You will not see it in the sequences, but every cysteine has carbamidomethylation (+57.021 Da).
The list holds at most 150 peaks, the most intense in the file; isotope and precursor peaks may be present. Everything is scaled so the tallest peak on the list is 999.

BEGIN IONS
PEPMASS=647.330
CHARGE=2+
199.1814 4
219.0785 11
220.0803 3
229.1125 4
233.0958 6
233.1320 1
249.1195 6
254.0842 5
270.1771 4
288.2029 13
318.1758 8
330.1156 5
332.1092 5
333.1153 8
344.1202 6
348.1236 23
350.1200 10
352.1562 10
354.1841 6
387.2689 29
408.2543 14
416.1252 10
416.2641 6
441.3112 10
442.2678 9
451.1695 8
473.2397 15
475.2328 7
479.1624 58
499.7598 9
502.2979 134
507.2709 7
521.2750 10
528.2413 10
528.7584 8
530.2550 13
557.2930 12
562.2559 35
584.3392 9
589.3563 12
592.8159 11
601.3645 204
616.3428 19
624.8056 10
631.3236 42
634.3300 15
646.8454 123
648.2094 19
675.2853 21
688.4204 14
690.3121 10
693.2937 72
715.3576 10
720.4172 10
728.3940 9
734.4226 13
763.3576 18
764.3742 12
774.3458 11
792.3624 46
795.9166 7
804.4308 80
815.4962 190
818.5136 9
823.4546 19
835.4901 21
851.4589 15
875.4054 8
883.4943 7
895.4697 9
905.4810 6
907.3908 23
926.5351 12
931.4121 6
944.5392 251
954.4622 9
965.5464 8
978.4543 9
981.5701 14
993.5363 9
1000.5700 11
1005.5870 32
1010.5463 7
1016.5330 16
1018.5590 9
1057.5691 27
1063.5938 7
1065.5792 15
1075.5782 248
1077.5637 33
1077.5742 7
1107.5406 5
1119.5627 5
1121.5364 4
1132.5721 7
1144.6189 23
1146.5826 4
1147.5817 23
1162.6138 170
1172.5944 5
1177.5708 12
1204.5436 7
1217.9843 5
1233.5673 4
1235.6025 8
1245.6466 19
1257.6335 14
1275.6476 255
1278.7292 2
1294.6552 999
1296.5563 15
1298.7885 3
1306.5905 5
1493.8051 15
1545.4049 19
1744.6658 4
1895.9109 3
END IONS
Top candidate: MSMEK[hydroxyisobutyryl]VDVLR
Confidence in the match: fairly high, 90%
Modifications: hydroxyisobutyrylation on K5; Formula: C54H96N14O18S2; Theoretical neutral mass: 1292.6468 Da; Backbone bonds with an ion: 8 of 9; Protein match: Cystathionine beta-synthase (Cbs, Q91WT9); Residues whose order the peaks leave open: L9-R10
Ion assignments: 219.0785 b(2), 220.0803 b(2) M+1, 288.2029 y(2), 332.1092 b(3)-H2O, 348.1236 internal-SME, 350.1200 b(3), 387.2689 y(3), 408.2543 y(6)(2+), 451.1695 a(4), 479.1624 b(4), 502.2979 y(4), 562.2559 internal-SMEK[hydroxyisobutyryl], 584.3392 y(5)-NH3, 601.3645 y(5), 675.2853 b(5)-H2O, 693.2937 b(5), 774.3458 b(6)-H2O, 792.3624 b(6), 815.4962 y(6), 907.3908 b(7), 926.5351 y(7)-H2O, 944.5392 y(7), 1057.5691 y(8)-H2O, 1075.5782 y(8), 1162.6138 y(9)

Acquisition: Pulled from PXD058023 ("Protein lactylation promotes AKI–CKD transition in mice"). The sample was obtained from Mus musculus. The sample: material: kidney. Digest: trypsin. Instrument | timsTOF Pro. Charge deconvolution was applied to those fragments whose charge was readable.